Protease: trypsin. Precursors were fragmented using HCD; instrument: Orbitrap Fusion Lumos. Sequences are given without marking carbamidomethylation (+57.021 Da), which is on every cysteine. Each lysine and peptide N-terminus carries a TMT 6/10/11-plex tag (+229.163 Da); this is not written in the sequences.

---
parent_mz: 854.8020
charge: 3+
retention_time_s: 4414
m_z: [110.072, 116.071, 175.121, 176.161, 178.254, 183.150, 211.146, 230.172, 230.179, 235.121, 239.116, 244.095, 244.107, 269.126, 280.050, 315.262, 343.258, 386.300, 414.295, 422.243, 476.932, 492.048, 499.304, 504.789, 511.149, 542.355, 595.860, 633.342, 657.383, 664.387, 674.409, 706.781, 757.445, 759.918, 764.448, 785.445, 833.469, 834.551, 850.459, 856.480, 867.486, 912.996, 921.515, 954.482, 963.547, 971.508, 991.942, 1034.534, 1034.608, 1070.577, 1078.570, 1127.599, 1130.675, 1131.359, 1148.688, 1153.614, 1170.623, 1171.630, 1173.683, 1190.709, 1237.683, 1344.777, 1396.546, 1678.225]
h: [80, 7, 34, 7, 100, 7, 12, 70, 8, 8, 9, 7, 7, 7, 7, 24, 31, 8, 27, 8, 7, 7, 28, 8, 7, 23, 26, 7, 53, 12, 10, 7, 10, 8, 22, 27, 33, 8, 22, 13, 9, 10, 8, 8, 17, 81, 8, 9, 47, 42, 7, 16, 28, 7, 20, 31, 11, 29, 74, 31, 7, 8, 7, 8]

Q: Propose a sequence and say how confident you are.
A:
  LAQDQADVTHPLLM[+15.9949]ERPVQR | almost certain, 99%

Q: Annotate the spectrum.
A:
971.508 → b7
110.072 → imm. H
230.172 → whole tag
657.383 → b4
1070.577 → b8
175.121 → y1
833.469 → parent-CH4SO(3+)
343.258 → b1
1190.709 → y10-CH4SO
1153.614 → b9-H2O
1171.630 → b9
499.304 → y4
414.295 → b2
785.445 → b5
315.262 → a1
542.355 → b3
856.480 → b6
211.146 → internal PL
757.445 → a5
239.116 → internal TH
867.486 → y7-CH4SO
759.918 → b12(2+)
386.300 → a2
235.121 → internal HP
1237.683 → y10-NH3
244.095 → internal QD
183.150 → internal PL-CO

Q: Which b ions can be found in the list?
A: b1, b2, b3, b4, b5, b6, b7, b8, b9 and b12.

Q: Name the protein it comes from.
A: ATP synthase gamma chain (atpG, B8FZ35), residues 56 to 75.

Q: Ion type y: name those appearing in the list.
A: y1 and y4.